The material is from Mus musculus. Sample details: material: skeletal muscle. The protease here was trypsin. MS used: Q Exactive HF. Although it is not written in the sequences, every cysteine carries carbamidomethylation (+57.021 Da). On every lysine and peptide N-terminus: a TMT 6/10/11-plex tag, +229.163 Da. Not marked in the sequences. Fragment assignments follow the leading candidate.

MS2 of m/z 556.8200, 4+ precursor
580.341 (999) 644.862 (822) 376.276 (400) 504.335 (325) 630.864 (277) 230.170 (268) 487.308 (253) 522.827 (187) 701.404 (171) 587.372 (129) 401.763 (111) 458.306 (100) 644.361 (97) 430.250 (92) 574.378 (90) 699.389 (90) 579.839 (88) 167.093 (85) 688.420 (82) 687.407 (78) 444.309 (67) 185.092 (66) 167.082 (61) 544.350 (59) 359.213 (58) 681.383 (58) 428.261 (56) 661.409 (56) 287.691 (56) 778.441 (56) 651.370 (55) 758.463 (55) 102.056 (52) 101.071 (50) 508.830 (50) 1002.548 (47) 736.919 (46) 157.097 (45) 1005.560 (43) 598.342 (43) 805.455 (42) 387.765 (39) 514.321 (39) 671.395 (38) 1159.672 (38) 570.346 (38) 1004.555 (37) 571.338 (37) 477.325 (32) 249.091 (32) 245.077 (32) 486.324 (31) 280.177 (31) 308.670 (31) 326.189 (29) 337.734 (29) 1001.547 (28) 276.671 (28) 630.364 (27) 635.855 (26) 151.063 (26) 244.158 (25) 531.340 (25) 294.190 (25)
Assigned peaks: y1 (376.28); y2 (504.34); y3 (651.37); y3²⁺ (326.19); b2²⁺ (337.73); b3²⁺ (401.76); b4²⁺ (458.31); b5²⁺ (522.83); b6 (1159.67); b6²⁺ (580.34); b7²⁺ (644.86); b8²⁺ (701.40); b9²⁺ (736.92); y2-H2O (486.32); y2-NH3 (487.31); y2-NH3²⁺ (244.16); y3-CH4SO (587.37); y3-CH4SO²⁺ (294.19); y4-CH4SO (688.42); b6-H2O²⁺ (571.34); b7-H2O²⁺ (635.86); b10-H2O²⁺ (778.44); ED internal (245.08); TM[+15.9949] internal (249.09); Q immonium (101.07); E immonium (102.06); whole tag (230.17)
ID: SKQLEDELATM[+15.9949]QK - 0.99
Modifications: oxidation on M11 | Chemical formula: C87[13C]12H169N20[15N]3O31S | Calculated monoisotopic mass: 2223.2389 Da | Precursor mass error: +5.4 ppm | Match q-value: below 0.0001 | Protein: Tropomyosin alpha-3 chain (Tpm3, P21107) | Residues: 37-49 | Protein's organism: Mus musculus | Precursor neutral mass: 2223.251 Da
Another precursor seems to contribute: EAPATLPPSPTK, charge 3, m/z 556.33; its peaks: b2 (430.25); y2 (477.33); y3 (574.38); b4 (598.34); y4 (661.41); b5 (699.39); y5 (758.46)